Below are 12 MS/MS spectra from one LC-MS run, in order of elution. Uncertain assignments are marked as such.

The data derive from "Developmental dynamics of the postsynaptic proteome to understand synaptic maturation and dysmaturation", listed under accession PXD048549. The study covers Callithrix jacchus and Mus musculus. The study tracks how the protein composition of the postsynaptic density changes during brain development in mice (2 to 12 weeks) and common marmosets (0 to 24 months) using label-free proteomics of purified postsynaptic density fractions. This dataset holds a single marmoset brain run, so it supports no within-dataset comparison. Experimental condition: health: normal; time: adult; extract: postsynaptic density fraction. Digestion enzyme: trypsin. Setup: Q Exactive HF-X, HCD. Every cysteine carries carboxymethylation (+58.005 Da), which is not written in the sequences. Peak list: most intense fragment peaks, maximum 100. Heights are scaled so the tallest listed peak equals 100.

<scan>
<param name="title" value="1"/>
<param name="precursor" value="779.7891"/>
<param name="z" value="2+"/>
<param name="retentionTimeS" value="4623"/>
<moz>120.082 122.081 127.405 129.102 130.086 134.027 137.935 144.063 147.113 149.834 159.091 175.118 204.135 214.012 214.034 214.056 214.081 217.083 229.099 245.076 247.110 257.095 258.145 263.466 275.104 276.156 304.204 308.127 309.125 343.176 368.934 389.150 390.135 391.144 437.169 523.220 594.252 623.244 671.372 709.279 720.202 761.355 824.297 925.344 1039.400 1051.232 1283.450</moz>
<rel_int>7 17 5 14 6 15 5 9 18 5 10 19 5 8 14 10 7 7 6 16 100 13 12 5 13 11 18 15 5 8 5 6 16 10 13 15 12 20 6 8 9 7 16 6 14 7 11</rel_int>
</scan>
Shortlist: {"CLDENTDDASQCK selected as M+1": "very high, 99%"}
PTMs: only the fixed ones
Monoisotopic mass: 1556.5607 Da
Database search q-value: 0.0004
Protein: Cytochrome c oxidase assembly factor 6 homolog (COA6, F6R8D7)
Position in protein: 68-80
Fragment matches: 129.102 y1-18, 130.086 y1-17, 134.027 a1, 147.113 y1, 245.076 int. DE, 247.110 a2, 257.095 b2-18, 275.104 b2, 308.127 y2, 390.135 b3, 523.220 y4, 594.252 y5, 709.279 y6, 824.297 y7, 925.344 y8, 1039.400 y9, 1283.450 y11

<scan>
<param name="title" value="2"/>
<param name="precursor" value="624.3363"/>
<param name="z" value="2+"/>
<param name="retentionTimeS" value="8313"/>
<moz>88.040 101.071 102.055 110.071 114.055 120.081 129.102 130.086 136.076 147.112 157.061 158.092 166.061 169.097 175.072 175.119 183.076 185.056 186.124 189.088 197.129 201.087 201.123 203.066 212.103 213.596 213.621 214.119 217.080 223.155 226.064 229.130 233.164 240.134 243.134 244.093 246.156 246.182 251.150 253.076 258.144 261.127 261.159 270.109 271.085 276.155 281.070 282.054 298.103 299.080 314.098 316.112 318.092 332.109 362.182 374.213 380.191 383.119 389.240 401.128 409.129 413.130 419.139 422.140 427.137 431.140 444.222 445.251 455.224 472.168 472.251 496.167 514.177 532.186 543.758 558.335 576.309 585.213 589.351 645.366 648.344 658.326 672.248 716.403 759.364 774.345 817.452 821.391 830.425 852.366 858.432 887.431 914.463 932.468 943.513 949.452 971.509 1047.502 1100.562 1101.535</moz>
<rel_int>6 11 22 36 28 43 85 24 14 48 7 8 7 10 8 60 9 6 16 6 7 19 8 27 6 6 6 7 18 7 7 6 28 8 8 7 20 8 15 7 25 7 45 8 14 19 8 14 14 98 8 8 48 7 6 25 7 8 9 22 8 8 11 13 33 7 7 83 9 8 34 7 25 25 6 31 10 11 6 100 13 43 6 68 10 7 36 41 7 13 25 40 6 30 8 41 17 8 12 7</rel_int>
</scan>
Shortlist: {"ASDRLDTVLEK selected as M+1": "moderate, 80%"}
Fragment matches: 88.040 imm. D, 102.055 imm. E, 129.102 y1-18, 130.086 y1-17, 147.112 y1, 258.144 y2-18, 276.155 y2, 380.191 b7(2+), 389.240 y3, 589.351 y5, 658.326 b6, 759.364 b7, 817.452 y7, 858.432 b8, 971.509 b9, 1100.562 b10

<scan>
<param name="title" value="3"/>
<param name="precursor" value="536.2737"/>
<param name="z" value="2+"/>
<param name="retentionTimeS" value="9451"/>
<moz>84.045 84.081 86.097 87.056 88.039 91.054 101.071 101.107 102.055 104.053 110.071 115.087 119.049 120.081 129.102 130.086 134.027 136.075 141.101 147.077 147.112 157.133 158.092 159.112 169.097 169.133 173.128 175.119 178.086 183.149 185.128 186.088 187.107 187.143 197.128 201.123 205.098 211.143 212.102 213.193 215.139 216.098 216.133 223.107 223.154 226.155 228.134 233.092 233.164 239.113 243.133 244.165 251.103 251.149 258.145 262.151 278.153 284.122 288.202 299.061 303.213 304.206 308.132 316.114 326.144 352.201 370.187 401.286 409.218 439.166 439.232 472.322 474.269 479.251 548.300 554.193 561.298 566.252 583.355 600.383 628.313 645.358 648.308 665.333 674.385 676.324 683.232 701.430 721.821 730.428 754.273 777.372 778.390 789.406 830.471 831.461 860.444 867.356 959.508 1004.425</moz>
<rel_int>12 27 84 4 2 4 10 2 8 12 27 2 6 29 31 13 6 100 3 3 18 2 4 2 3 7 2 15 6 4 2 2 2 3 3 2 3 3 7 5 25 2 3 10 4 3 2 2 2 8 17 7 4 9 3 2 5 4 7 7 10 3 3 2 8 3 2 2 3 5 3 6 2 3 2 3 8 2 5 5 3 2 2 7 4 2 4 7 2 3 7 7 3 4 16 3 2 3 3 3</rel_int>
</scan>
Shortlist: {"GGPADLSGELR": "high, 95%"}
PTMs: none
Monoisotopic mass: 1070.5356 Da
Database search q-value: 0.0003
Fragment matches: 84.045 imm. E-18, 86.097 imm. L/I, 87.056 a2, 88.039 imm. D, 102.055 imm. E, 158.092 y1-17, 175.119 y1, 212.102 b3, 288.202 y2, 474.269 y4, 479.251 y9(2+), 561.298 y5, 674.385 y6, 789.406 y7, 860.444 y8

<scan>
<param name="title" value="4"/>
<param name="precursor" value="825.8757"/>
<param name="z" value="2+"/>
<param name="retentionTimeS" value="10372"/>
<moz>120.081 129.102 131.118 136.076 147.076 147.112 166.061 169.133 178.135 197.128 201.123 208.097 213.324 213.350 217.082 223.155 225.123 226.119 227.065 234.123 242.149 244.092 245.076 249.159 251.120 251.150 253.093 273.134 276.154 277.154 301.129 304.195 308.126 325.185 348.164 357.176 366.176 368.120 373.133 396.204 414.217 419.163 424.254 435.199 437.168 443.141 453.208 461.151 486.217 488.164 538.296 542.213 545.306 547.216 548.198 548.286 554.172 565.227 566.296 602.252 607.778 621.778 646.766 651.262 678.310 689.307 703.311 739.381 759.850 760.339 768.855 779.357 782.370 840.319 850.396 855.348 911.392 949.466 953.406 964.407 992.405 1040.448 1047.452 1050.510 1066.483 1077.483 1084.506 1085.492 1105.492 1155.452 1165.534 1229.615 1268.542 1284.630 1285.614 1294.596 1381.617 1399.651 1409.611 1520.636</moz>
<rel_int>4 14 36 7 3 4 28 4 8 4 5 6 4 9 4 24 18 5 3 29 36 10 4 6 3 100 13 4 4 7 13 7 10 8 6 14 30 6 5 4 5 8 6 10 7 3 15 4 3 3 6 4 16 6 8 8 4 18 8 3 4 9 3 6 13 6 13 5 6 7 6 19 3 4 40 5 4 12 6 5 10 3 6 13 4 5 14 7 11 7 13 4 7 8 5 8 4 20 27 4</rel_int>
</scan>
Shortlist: {"LQDEDTVATLQECK": "very high, 99%"}
PTMs: only the fixed ones
Monoisotopic mass: 1649.7454 Da
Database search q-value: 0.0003
Protein: 2',3'-cyclic-nucleotide 3'-phosphodiesterase (CNP, A0A8I3X301)
Position in protein: 119-132
Fragment matches: 129.102 y1-18, 147.112 y1, 225.123 b2-17, 242.149 b2, 308.126 y2, 357.176 b3, 373.133 int. QDE, 419.163 y3-18, 437.168 y3, 461.151 int. DEDT, 486.217 b4, 488.164 int. QDED, 547.216 y4-18, 548.198 y4-17, 565.227 y4, 678.310 y5, 779.357 y6, 850.396 y7, 949.466 y8, 1050.510 y9, 1165.534 y10, 1409.611 y12, 1520.636 y13-17

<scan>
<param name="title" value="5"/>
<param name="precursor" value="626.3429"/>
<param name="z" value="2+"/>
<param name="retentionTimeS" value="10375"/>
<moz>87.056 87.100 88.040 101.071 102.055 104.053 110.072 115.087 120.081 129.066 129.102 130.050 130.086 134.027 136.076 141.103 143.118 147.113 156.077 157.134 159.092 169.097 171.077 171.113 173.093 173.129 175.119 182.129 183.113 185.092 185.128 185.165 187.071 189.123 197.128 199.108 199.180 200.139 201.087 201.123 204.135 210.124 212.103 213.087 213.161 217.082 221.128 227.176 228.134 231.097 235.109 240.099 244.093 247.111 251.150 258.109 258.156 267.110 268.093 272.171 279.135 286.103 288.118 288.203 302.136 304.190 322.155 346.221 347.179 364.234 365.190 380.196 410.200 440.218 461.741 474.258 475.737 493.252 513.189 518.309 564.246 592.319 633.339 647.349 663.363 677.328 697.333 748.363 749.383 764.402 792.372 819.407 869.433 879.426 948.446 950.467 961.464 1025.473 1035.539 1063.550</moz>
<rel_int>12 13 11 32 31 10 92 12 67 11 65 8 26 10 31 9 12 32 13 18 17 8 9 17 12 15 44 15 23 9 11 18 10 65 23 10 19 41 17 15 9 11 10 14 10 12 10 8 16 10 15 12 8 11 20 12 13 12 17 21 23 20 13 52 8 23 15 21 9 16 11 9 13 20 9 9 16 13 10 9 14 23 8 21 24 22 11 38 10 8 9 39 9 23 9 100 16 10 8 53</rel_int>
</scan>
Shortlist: {"GLGHQVATDALVA": "high, 90%"}
PTMs: none
Monoisotopic mass: 1250.6619 Da
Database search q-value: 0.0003
Fragment matches: 88.040 imm. D, 101.071 imm. Q, 110.072 imm. H, 143.118 a2, 171.113 b2, 189.123 y2, 200.139 a3, 210.124 b3-18, 228.134 b3, 288.118 int. ATD, 347.179 b4-18, 365.190 b4, 440.218 b9(2+), 475.737 b10(2+), 493.252 b5, 592.319 b6, 663.363 b7, 764.402 b8, 879.426 b9, 950.467 b10, 1063.550 b11

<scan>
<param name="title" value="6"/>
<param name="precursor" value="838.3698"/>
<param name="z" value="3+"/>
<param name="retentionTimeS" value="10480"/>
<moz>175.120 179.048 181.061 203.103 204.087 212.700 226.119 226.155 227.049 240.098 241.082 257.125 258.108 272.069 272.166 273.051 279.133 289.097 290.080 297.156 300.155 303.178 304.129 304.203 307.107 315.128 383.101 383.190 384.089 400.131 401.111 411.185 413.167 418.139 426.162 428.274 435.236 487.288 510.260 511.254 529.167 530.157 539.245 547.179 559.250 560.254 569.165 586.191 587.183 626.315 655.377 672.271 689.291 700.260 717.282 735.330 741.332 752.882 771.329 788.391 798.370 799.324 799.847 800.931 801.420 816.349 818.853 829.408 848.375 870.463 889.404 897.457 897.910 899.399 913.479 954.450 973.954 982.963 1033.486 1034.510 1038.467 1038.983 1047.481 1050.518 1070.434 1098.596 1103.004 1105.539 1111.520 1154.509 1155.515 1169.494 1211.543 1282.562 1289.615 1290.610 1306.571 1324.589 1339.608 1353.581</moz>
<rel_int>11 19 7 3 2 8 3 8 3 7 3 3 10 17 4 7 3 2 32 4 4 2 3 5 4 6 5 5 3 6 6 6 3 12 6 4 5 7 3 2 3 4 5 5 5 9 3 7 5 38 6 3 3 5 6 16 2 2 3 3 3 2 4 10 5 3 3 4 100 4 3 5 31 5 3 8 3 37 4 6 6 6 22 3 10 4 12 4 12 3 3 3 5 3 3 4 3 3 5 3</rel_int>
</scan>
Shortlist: {"CQQEGLVPEGGAEEERDHWQR selected as M+2": "very high, 99%"}
PTMs: only the fixed ones
Monoisotopic mass: 2510.0881 Da
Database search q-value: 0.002
Protein: F-box protein 2 (FBXO2, A0A8I3WAY8)
Position in protein: 190-210
Fragment matches: 175.120 y1, 240.098 int. QE-18, 257.125 int. QQ, 258.108 int. QE, 272.069 b2-18, 273.051 b2-17, 290.080 b2, 300.155 int. EGL, 303.178 y2, 315.128 int. QEG, 383.190 int. VPEG, 400.131 b3-18, 401.111 b3-17, 418.139 b3, 529.167 b4-18, 530.157 b4-17, 547.179 b4, 586.191 b5-18, 587.183 b5-17, 626.315 y4, 689.291 a6, 700.260 b6-17, 717.282 b6, 735.330 y12(2+), 741.332 y5, 799.324 b7-17, 799.847 y13(2+), 816.349 b7, 848.375 y14(2+), 889.404 y15-17(2+), 897.457 y6, 897.910 y15(2+), 954.450 y16(2+), 973.954 y17-18(2+), 982.963 y17(2+), 1038.467 y18-18(2+), 1038.983 y18-17(2+), 1047.481 y18(2+), 1103.004 y19-17(2+), 1111.520 y19(2+), 1155.515 y8

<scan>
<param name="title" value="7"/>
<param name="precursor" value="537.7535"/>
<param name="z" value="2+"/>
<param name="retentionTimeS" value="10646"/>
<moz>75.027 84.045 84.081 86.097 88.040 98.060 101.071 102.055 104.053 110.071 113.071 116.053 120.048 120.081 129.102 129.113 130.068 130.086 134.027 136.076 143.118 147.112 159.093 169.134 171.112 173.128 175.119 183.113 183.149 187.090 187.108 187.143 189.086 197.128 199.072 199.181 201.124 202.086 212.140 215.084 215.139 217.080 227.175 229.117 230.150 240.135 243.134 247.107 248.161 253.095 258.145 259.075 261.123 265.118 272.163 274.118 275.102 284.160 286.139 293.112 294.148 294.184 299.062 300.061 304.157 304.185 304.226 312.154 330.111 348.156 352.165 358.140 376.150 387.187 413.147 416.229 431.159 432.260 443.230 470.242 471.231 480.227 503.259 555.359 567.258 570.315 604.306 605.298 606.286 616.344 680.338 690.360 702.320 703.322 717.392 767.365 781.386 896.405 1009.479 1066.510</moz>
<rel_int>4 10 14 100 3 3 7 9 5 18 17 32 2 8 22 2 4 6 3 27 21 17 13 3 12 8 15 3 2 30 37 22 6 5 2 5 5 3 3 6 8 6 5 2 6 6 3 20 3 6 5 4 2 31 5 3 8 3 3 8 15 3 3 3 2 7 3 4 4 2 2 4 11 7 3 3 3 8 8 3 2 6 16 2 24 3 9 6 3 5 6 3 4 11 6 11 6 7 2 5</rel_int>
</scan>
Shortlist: {"EYTLSWM[Oxidation]K selected as M+1": "very high, 99%"}
PTMs: oxidation on M7
Monoisotopic mass: 1072.4899 Da
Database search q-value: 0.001
Protein: NAD-dependent protein deacetylase (SIRT2, U3F1Y5)
Position in protein: 203-210
Fragment matches: 84.045 imm. E-18, 84.081 imm. K-17, 86.097 imm. L/I, 102.055 a1, 104.053 imm. M, 129.102 y1-18, 130.086 y1-17, 136.076 imm. Y, 147.112 y1, 159.093 imm. W, 230.150 y2-64, 265.118 a2, 275.102 b2-18, 293.112 b2, 294.148 y2, 376.150 b3-18, 416.229 y3-64, 480.227 y3, 503.259 y4-64, 567.258 y4, 616.344 y5-64, 680.338 y5, 717.392 y6-64, 781.386 y6

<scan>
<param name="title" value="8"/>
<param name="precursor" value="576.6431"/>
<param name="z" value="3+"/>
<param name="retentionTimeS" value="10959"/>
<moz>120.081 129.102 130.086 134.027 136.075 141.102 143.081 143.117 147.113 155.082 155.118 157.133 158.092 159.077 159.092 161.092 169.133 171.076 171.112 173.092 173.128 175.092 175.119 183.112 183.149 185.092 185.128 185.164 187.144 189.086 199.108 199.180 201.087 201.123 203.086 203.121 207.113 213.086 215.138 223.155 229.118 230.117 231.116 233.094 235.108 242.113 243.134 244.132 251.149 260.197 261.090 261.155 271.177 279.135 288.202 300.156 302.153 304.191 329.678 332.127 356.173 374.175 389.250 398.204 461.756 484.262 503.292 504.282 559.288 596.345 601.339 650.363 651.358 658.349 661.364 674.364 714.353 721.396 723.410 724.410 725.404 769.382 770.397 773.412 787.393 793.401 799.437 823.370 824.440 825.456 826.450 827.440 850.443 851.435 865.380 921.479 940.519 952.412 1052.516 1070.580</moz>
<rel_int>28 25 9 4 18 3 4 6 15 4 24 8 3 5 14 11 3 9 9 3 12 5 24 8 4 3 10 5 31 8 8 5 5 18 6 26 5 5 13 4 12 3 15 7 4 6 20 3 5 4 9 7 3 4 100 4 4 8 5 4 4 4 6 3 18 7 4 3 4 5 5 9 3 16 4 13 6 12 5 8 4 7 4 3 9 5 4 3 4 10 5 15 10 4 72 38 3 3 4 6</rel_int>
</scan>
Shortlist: {"TSAFHLGLIEGPDKNK selected as M+1": "very high, 99%"}
PTMs: none
Monoisotopic mass: 1725.9050 Da
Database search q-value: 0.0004
Protein: Microtubule-associated protein (MAP4, A0A2R8MVB5)
Position in protein: 126-141
Fragment matches: 120.081 imm. F, 129.102 y1-18, 130.086 y1-17, 147.113 y1, 161.092 a2, 171.076 b2-18, 189.086 b2, 242.113 b3-18, 244.132 y2-17, 261.155 y2, 300.156 int. IEG, 329.678 y6(2+), 356.173 int. AFH, 389.250 y3, 398.204 int. GPDK, 461.756 b9-18(2+), 504.282 y4, 658.349 y6, 714.353 b7, 725.404 y13-18(2+), 769.382 y7-18, 787.393 y7, 827.440 b8, 940.519 b9, 1070.580 y10

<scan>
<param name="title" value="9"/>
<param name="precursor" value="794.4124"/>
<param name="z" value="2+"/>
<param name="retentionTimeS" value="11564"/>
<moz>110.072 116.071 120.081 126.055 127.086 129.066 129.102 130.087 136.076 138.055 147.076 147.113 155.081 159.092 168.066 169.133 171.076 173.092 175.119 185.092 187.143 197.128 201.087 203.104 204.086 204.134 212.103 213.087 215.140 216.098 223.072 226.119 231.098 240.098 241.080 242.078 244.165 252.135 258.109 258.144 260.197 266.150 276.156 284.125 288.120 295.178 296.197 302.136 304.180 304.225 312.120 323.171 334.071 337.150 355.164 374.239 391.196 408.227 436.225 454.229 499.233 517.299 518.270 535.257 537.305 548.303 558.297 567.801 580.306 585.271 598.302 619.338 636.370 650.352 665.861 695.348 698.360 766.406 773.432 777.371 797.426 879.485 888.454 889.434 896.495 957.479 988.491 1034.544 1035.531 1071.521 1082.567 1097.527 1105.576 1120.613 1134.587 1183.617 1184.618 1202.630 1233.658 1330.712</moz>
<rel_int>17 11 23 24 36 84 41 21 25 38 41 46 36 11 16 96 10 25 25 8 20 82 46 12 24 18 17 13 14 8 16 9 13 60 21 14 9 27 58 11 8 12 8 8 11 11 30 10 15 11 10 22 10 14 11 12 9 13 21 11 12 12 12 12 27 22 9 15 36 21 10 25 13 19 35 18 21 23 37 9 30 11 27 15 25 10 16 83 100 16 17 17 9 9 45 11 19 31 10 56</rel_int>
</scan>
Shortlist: {"EQPVVFN[Deamidated]HVYNIK": "very high, 99%"}
PTMs: deamidation on N7
Monoisotopic mass: 1586.8093 Da
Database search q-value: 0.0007
Protein: Tenascin-R (TNR, F7C5R7)
Position in protein: 60-72
Fragment matches: 110.072 imm. H, 120.081 imm. F, 129.102 y1-18, 130.087 y1-17, 136.076 imm. Y, 147.113 y1, 240.098 b2-18, 241.080 b2-17, 258.109 b2, 260.197 y2, 296.197 int. PVV, 337.150 b3-18, 355.164 b3, 374.239 y3, 391.196 int. YNI, 436.225 b4-18, 454.229 b4, 499.233 int. VFN[Deamidated]H, 518.270 y8(2+), 537.305 y4, 567.801 y9(2+), 619.338 y5-17, 636.370 y5, 665.861 y11(2+), 695.348 int. PVVFN[Deamidated]H, 773.432 y6, 888.454 y7, 1035.531 y8, 1134.587 y9, 1233.658 y10, 1330.712 y11

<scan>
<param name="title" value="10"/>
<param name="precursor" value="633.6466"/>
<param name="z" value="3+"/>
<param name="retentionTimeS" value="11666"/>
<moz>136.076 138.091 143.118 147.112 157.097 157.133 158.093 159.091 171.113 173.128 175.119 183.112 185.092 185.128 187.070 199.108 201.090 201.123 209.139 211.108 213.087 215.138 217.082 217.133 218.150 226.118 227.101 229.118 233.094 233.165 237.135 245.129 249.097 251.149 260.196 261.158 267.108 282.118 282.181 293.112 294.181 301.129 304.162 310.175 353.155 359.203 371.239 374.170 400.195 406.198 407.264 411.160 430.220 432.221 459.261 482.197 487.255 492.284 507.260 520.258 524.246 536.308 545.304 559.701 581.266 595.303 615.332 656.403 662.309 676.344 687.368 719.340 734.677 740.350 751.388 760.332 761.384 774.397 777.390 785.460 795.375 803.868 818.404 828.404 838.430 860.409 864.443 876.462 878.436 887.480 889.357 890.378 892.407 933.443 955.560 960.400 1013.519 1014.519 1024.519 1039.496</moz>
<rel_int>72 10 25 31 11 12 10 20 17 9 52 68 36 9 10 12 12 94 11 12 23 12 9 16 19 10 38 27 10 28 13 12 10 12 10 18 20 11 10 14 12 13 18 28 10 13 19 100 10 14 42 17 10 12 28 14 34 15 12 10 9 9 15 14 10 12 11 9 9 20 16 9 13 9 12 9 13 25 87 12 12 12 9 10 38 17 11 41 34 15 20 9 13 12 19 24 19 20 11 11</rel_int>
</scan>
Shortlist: {"YHVDTSGEAVSDTLQFK selected as M+2": "low, 60%", "DPFQESGLHLSPTAAEAK selected as M+1": "very low, 10%"}
Fragment matches (first sequence): 136.076 imm. Y, 147.112 y1, 294.181 y2, 301.129 b2, 310.175 y5-17(2+), 400.195 b3, 740.350 y14-18(2+), 751.388 y6, 760.332 b7, 838.430 y7, 889.357 b8, 960.400 b9

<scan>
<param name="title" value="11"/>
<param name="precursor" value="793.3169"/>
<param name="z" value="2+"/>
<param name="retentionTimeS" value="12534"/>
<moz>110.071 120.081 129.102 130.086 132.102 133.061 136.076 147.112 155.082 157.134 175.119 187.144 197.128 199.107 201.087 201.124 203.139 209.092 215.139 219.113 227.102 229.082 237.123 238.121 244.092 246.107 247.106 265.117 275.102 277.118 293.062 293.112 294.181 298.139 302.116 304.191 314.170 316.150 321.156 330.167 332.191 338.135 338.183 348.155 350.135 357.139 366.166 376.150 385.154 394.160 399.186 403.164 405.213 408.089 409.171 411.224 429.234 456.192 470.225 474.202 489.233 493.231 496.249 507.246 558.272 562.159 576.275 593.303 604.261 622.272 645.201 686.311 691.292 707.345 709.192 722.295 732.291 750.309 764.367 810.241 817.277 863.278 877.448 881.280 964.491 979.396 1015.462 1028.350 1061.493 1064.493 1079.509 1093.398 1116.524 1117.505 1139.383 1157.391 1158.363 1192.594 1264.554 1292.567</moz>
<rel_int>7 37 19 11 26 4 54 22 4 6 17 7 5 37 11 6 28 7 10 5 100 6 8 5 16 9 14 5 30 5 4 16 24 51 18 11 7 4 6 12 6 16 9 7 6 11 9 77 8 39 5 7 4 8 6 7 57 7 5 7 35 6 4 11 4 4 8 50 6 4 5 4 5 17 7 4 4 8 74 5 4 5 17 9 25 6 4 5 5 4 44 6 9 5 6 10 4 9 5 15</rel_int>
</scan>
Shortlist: {"MCDPGM[Oxidation]TAFEPEAL": "very high, 98%"}
PTMs: oxidation on M6
Monoisotopic mass: 1584.6146 Da
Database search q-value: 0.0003
Fragment matches: 120.081 imm. F, 132.102 y1, 203.139 y2, 293.062 b2, 314.170 y3-18, 408.089 b3, 411.224 y4-18, 429.234 y4, 558.272 y5, 562.159 b5, 645.201 b6-64, 709.192 b6, 810.241 b7, 863.278 b8-18, 881.280 b8, 1028.350 b9, 1093.398 b10-64, 1139.383 b10-18, 1157.391 b10

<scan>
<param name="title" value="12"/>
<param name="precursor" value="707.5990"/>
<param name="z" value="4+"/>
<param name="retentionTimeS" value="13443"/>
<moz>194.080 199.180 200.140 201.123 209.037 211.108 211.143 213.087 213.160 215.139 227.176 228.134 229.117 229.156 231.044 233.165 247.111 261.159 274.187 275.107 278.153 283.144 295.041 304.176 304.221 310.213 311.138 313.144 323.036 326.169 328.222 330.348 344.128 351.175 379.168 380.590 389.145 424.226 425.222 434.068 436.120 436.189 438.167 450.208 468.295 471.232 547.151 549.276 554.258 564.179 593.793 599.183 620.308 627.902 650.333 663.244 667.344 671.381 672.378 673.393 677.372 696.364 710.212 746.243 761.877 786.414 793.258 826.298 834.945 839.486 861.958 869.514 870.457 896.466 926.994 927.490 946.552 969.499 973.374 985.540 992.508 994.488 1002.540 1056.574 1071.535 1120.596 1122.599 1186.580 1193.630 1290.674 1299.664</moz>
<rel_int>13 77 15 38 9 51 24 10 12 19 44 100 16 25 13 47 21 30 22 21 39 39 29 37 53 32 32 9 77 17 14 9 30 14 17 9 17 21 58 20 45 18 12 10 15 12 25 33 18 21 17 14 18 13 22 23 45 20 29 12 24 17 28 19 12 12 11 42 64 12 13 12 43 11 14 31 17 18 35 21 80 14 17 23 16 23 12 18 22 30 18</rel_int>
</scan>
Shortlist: {"VQCCLYFIAPSGHGLKPLDIEFMK selected as M+2": "very high, 99%"}
PTMs: only the fixed ones
Monoisotopic mass: 2824.3638 Da
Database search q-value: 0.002
Fragment matches: 200.140 a2, 211.108 b2-17, 228.134 b2, 278.153 y2, 326.169 int. PLD, 379.168 int. PSGH, 389.145 b3, 425.222 y3, 436.120 int. CCL, 436.189 int. PSGHG, 438.167 int. CLY, 549.276 int. PSGHGL, 554.258 y4, 564.179 int. QCCL, 599.183 int. CCLY, 650.333 y5-17, 663.244 b5, 667.344 y5, 786.414 y14(2+), 826.298 b6, 834.945 y15(2+), 861.958 y16-17(2+), 870.457 y16(2+), 926.994 y17(2+), 927.490 y17(2+) 13C, 973.374 b7, 992.508 y8, 1120.596 y9